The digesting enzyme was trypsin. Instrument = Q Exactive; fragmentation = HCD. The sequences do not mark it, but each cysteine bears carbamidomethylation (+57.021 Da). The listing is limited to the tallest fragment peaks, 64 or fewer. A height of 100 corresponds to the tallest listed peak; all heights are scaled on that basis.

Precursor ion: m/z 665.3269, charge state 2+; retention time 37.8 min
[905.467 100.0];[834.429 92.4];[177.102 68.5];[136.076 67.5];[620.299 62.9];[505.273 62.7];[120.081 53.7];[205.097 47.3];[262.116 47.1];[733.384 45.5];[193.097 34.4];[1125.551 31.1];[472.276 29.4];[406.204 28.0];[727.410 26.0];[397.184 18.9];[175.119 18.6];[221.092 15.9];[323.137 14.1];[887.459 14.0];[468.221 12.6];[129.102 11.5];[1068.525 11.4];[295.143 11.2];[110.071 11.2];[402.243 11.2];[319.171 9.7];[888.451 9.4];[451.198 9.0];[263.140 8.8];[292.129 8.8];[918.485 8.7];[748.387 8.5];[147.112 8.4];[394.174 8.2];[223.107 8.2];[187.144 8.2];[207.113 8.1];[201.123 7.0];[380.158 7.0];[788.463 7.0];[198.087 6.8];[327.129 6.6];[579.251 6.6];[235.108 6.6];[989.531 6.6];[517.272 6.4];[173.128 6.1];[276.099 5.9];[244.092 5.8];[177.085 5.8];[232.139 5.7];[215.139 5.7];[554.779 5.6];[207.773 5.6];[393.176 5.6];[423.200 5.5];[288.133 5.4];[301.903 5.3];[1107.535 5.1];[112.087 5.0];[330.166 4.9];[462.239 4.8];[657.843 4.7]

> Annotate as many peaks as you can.
112.087 -> Imm-R-NH3; 120.081 -> Imm-F; 136.076 -> Imm-Y; 175.119 -> y(1); 177.102 -> a(2); 187.144 -> internal-TL-CO; 193.097 -> internal-GY-CO; 205.097 -> b(2); 207.113 -> internal-YA-CO; 215.139 -> internal-TL; 221.092 -> internal-GY; 232.139 -> y(2); 235.108 -> internal-YA; 262.116 -> b(3); 292.129 -> internal-GYA; 319.171 -> y(3); 330.166 -> internal-TLD; 393.176 -> internal-GYAT; 406.204 -> y(4); 505.273 -> y(5); 579.251 -> b(6)-H2O; 620.299 -> y(6); 733.384 -> y(7); 834.429 -> y(8); 887.459 -> y(9)-H2O; 905.467 -> y(9); 1068.525 -> y(10); 1107.535 -> y(11)-H2O; 1125.551 -> y(11)

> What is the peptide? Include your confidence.
GFGYATLDVSSGR 0.99

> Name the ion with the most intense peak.
That's y(9) at m/z 905.467, in other words the last 9 residues (ATLDVSSGR), charge 1+.